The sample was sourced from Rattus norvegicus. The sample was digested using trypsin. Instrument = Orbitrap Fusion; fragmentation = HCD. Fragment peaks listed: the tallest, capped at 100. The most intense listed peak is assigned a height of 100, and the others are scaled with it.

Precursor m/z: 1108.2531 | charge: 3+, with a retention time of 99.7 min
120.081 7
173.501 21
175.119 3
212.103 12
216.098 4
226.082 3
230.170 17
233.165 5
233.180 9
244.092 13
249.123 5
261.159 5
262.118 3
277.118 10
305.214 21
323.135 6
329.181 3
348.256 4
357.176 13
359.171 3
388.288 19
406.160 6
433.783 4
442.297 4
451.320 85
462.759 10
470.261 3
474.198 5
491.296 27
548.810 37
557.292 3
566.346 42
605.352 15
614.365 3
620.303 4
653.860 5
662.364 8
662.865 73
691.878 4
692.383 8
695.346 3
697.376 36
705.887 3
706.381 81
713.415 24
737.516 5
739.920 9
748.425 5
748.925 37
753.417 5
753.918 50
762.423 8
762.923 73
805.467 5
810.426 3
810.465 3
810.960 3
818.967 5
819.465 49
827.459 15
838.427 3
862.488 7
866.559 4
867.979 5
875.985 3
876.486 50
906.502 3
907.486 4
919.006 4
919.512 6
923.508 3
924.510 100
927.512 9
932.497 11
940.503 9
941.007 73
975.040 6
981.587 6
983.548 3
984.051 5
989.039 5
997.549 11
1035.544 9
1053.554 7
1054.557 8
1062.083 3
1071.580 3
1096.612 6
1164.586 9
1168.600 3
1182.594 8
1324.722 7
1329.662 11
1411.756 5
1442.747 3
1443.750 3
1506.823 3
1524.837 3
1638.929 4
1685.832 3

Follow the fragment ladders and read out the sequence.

The precursor at m/z 1108.2531 with charge 3+ has a neutral mass of 3321.737 Da.

y series | from C-terminus | start H2O + H+ (19.018):
y1 451.320: +432.302 = K(+304.21)
y2 566.346: +115.026 = D
y3 713.415: +147.069 = F
y4 827.459: +114.044 = N
y5 924.510: +97.051 = P
y6 1053.554: +129.044 = E
y7 1182.594: +129.040 = E
y8 1329.662: +147.068 = F
y9 1442.747: +113.085 = L/I
y11 1685.832: +243.085 = a gap consistent with D + Q, or E + N, or G + W
Gap between the last y ion and the whole peptide (MH+): 1636.91 = a gap of unknown composition

b ladder, starting at 1.007 for a proton, read from the N-terminus:
b1 737.516: +736.509 = K(+304.21) with the terminal +304.21
b2 866.559: +129.043 = E
b3 981.587: +115.028 = D
b4 1096.612: +115.025 = D
b6 1324.722: +228.110 = a gap consistent with D + L/I, or E + V, or M + P
b7 1411.756: +87.034 = S
b8 1524.837: +113.081 = L/I

The complement of y 1685.832 lies 113.08 from b 1524.837: L/I

Combined: [TMTpro]-K[TMTpro]EDD[228.110]SLL[243.085]LFEEPNFDK[TMTpro]. These steps give only the mass of each gap. Read L as L or I.

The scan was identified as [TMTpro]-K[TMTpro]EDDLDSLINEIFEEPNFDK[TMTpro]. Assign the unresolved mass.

LD accounts for the 228.110 gap (calc. 228.111).
NE accounts for the 243.085 gap (calc. 243.086).
Its calculated mass is 3321.744 Da, and the precursor gives 3321.737.

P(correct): 99%
Matched peaks: 120.08 [imm F]; 212.10 [int. PN]; 216.10 [int. NE-CO]; 226.08 [int. NE-H2O]; 233.17 [int. IF-CO]; 244.09 [int. NE]; 249.12 [int. FE-CO]; 261.16 [int. IF]; 262.12 [int. NF]; 277.12 [int. FE]; 305.21 [whole tag]; 357.18 [int. INE]; 359.17 [int. PNF]; 406.16 [int. FEE]; 433.78 [b2 2+]; 451.32 [y1]; 462.76 [y5 2+]; 470.26 [int. LINE]; 474.20 [int. PNFD]; 491.30 [b3 2+]; 548.81 [b4 2+]; 566.35 [y2]; 605.35 [b5 2+]; 653.86 [b6-H2O 2+]; 662.87 [b6 2+]; 697.38 [b7-H2O 2+]; 706.38 [b7 2+]; 713.42 [y3]; 737.52 [b1]; 753.92 [b8-H2O 2+]; 762.92 [b8 2+]; 810.43 [y4-NH3]; 810.47 [b9-H2O 2+]; 810.96 [b9-H2O 2+ isotope]; 819.47 [b9 2+]; 827.46 [y4]; 866.56 [b2]; 867.98 [b10-NH3 2+]; 876.49 [b10 2+]; 906.50 [y5-H2O]; 907.49 [y5-NH3]; 924.51 [y5]; 932.50 [b11-NH3 2+]; 941.01 [b11 2+]; 981.59 [b3]; 989.04 [b12-NH3 2+]; 997.55 [b12 2+]; 1035.54 [y6-H2O]; 1053.55 [y6]; 1054.56 [y6 isotope]; 1062.08 [b13-H2O 2+]; 1096.61 [b4]; 1164.59 [y7-H2O]; 1182.59 [y7]; 1324.72 [b6]; 1329.66 [y8]; 1411.76 [b7]; 1442.75 [y9]; 1443.75 [y9 isotope]; 1506.82 [b8-H2O]; 1524.84 [b8]; 1685.83 [y11]